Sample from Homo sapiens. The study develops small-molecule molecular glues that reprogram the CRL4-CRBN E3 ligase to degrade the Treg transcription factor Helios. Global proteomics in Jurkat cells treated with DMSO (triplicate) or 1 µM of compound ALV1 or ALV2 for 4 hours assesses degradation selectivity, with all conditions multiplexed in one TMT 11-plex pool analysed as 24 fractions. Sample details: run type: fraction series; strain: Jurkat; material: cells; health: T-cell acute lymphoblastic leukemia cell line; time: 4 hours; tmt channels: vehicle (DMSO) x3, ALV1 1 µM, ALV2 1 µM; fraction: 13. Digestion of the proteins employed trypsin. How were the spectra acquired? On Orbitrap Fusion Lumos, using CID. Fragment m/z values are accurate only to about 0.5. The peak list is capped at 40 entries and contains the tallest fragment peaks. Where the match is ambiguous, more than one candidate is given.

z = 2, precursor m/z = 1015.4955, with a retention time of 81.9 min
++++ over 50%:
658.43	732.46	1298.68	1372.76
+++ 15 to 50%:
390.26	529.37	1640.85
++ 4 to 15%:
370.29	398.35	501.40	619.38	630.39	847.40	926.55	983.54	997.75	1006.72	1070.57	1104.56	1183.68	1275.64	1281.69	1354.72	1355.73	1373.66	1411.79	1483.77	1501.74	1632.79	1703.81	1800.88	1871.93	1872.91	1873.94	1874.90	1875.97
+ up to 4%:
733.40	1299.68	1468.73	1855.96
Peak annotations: y(15) = 1372.76; y(8) = 732.46; b(11) = 1298.68; b(4) = 658.43; b(15) = 1640.85; y(4) = 390.26; b(3) = 529.37; a(4) = 630.39; y(17) = 1632.79; b(2) = 398.35; y(16) = 1501.74; b(12) = 1411.79; y(15) iso1 = 1373.66; b(7) = 926.55; precursor-H2O++ = 1006.72; y(12) = 1104.56; y(16)-H2O = 1483.77; y(9) = 847.40; y(14) = 1275.64; y(15)-H2O = 1354.72; b(10) = 1183.68; b(8) = 983.54; a(2) = 370.29; y(7) = 619.38; a(3) = 501.40; b(11)-NH3 = 1281.69; y(18) = 1703.81; b(9) = 1070.57; y(8) iso1 = 733.40; b(18) = 1855.96; b(13) = 1468.73; b(11) iso1 = 1299.68
Rank 1: [TMT6plex]-PAMEPGNGSLDLGGDSAGR
Confidence: 99%
Monoisotopic mass: 2028.9738 Da
Protein: Heterogeneous nuclear ribonucleoprotein U (HNRNPU, Q00839)
Organism: Homo sapiens
Precursor neutral mass: 2028.976 Da
Order not fixed by the main ion series: G6-N7, G14-D15, S16-G18